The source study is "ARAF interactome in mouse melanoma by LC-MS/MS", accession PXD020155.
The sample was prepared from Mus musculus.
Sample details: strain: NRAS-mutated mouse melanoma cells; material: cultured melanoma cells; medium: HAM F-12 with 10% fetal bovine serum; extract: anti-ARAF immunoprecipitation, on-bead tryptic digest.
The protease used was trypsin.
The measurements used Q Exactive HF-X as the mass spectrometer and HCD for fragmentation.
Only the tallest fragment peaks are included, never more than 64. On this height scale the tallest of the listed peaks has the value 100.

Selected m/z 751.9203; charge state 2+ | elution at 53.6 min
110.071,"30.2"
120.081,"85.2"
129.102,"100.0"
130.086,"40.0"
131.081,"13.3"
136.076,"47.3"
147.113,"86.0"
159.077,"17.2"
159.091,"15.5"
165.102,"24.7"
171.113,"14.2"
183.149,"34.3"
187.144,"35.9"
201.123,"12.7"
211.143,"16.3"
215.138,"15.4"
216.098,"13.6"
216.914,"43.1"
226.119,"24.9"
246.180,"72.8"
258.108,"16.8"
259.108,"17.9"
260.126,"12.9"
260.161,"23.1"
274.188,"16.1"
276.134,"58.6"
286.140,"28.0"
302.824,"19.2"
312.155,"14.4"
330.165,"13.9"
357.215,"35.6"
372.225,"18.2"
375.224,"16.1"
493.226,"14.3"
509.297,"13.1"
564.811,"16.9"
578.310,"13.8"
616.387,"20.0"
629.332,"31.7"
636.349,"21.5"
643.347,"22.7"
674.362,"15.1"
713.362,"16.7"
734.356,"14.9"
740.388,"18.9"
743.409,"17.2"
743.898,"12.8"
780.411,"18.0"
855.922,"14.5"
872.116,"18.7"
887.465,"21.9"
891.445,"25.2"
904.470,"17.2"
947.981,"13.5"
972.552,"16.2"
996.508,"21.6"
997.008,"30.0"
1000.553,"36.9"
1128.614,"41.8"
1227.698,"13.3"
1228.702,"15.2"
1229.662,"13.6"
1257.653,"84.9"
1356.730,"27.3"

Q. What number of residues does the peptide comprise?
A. 12 residues long.

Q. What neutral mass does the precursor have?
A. Subtract 1.00728 from the m/z and multiply the result by 2: 1501.826 Da.

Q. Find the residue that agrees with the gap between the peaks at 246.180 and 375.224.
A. A gap of 129.044 fits glutamate (E), residue mass 129.043.

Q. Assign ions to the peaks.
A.
- y1 +K, 147.113
- y2 +V, 246.180
- y3 +E, 375.224
- y10, 1227.698
- b2 +FQ, 276.134
- b5 +LER, 674.362
- b7 +VN, 887.465
- b8 +L, 1000.553
- b9 +Q, 1128.614
- b9^2+, 564.811
- b10 +E, 1257.653
- b10^2+, 629.332
- b11 +V, 1356.730
- y1-18, 129.102
- y1-17, 130.086
- y3-18, 357.215
- b2-17, 259.108
- a10, 1229.662
- p-17^2+, 743.409
- int QE, 258.108
- F immonium, 120.081
- y10 iso1, 1228.702

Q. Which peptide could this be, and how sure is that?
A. FQLERVNLQEVK, probability 99%

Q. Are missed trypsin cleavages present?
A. Yes, 1: after R5.